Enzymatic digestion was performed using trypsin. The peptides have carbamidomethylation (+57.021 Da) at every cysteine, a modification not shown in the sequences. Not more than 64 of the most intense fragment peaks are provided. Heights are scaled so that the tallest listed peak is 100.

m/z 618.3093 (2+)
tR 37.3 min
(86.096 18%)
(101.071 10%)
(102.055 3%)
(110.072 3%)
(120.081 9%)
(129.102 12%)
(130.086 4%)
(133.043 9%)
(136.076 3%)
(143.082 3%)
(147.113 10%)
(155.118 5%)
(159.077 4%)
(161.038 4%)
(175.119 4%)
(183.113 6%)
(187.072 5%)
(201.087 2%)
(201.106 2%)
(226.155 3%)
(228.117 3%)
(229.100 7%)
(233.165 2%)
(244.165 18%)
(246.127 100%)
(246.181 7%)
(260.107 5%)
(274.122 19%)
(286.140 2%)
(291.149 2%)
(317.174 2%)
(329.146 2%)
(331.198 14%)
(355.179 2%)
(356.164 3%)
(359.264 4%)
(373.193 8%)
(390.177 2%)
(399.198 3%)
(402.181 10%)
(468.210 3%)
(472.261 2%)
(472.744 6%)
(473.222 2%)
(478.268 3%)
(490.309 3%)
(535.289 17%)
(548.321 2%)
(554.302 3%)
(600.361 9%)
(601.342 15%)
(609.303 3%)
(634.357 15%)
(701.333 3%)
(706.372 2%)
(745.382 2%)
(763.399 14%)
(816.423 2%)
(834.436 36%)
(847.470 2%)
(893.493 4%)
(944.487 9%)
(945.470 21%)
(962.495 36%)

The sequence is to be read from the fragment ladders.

Neutral mass 1234.604 Da (precursor m/z 618.3093, 2+).

y series, read from the C-terminus, starting from water plus a proton (19.018):
y1 147.113: +128.095 = K
y2 244.165: +97.052 = P
y3 331.198: +87.033 = S
y4 478.268: +147.070 = F
y5 535.289: +57.021 = G
y6 634.357: +99.068 = V
y7 763.399: +129.042 = E
y8 834.436: +71.037 = A
y9 962.495: +128.059 = Q
End of the y ladder to MH+: 273.12 = perhaps C(+57.02) + L/I, or S + W (order unknown)

b series, read from the N-terminus, beginning at a proton (1.007):
b2 274.122: +273.115 = perhaps C(+57.02) + L/I, or S + W (order unknown)
b3 402.181: +128.059 = Q
b4 473.222: +71.041 = A
b6 701.333: +228.111 = perhaps D + L/I, or E + V, or M + P (order unknown)

So far the sequence reads <gap 273.115>QAEVGFSPK, with masses in place of the unread parts.

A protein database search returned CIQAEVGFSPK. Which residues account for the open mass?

273.115 = C[Carbamidomethyl]I (calculated 273.115)
The whole peptide comes to 1234.602 Da, against 1234.604 measured.

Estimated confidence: 99%
Annotated peaks: {"a2": 246.13, "y9": 962.50, "y8": 834.44, "y9-NH3": 945.47, "b2": 274.12, "y2": 244.17, "L/I immonium": 86.10, "y5": 535.29, "y6": 634.36, "y7": 763.40, "y3": 331.20, "y1-H2O": 129.10, "b3": 402.18, "y1": 147.11, "Q immonium": 101.07, "F immonium": 120.08, "y9-H2O": 944.49, "a1": 133.04, "y9-H2O 2+": 472.74, "y1-NH3": 130.09, "E immonium": 102.06, "b6": 701.33, "y4": 478.27, "y2-H2O": 226.16, "precursor-H2O 2+": 609.30, "y7-H2O": 745.38, "b4": 473.22, "int QAE": 329.15, "y8-H2O": 816.42, "int EVG": 286.14, "int AE": 201.09}